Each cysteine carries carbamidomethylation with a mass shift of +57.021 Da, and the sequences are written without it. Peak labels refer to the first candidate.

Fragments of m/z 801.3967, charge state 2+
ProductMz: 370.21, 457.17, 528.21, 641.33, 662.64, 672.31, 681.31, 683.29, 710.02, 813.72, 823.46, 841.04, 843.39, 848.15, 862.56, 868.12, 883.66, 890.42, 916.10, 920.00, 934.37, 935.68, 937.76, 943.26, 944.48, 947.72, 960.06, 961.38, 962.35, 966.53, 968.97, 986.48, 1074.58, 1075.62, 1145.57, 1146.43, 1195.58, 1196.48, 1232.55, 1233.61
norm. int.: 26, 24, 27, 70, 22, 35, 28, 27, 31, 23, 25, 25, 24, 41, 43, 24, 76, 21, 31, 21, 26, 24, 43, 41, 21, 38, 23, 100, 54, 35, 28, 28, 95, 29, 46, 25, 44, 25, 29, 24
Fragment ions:
* 370.21 = y3+ +FGF
* 457.17 = y4+ +S
* 528.21 = y5+ +A
* 641.33 = y6+ +I
* 1195.58 = y11+
* 662.64 = y12++ +K
* 961.38 = b8+
* 1074.58 = b9+ +I
* 1145.57 = b10+ +A
* 1232.55 = b11+ +S
* 823.46 = y8-H2O+
* 962.35 = b8+ M+1
* 1075.62 = b9+ M+1
* 1146.43 = b10+ M+1
* 1196.48 = y11+ M+1
* 1233.61 = b11+ M+1
Hits:
  DYKPEQTVIASFGF: 0.99
PTMs: none
Elemental formula: C75H108N16O23
Monoisotopic mass: 1600.7773 Da
Mass error: +1.0 ppm
Matched intensity: 47%
Precursor neutral mass: 1600.779 Da
Residues the ladder does not order: D1-Y2, P4-V8, F12-F14

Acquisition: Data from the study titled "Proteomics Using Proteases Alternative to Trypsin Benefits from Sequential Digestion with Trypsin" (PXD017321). The specimen is from Schizosaccharomyces pombe OY26. Experimental condition: strain: oy26; material: whole cell lysate; extract: in-gel digest with AspN. The protease here was Asp-N. The spectra come from LTQ Orbitrap Elite, and fragmentation was by CID. Fragment tolerance: 0.5 m/z.